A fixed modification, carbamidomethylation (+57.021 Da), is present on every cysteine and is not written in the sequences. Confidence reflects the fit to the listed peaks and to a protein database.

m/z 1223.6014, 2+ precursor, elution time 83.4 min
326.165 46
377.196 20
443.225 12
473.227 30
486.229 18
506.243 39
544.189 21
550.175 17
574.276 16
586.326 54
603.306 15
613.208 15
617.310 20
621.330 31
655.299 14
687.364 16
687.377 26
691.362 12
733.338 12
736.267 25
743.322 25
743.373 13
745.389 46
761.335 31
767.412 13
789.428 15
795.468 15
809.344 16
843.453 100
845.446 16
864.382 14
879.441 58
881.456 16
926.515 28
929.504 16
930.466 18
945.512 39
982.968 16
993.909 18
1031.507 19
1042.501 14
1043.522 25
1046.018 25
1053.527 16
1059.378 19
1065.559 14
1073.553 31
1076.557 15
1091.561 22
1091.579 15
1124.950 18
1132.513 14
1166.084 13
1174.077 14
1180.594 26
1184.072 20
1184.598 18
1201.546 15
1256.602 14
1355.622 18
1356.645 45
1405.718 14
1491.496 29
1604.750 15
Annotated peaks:
377.196 → y3
506.243 → y4
879.441 → y7
1042.501 → y8
1355.622 → y11
1166.084 → y20 2+
326.165 → b3
473.227 → b4
586.326 → b5
687.377 → b6
843.453 → b8
1091.579 → b10
1073.553 → b10-H2O
733.338 → PIYEET internal
Matches:
  DPLFLTGVTFPSEYPIYEETK, very high, 99%
Modifications: none
Molecular formula: C116H168N22O36
Explained intensity: 33%
Bonds covered: 11 of 20
Source protein: Inositol polyphosphate 4-phosphatase type II (INPP4B, O15327)
Location: 89-109
Precursor neutral mass: 2445.188 Da

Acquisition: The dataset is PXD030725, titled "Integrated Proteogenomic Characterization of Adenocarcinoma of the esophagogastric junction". Sample from Homo sapiens. Sample details: material: esophagogastric junction tissue. The proteins were cleaved with trypsin. Spectra from autoflex.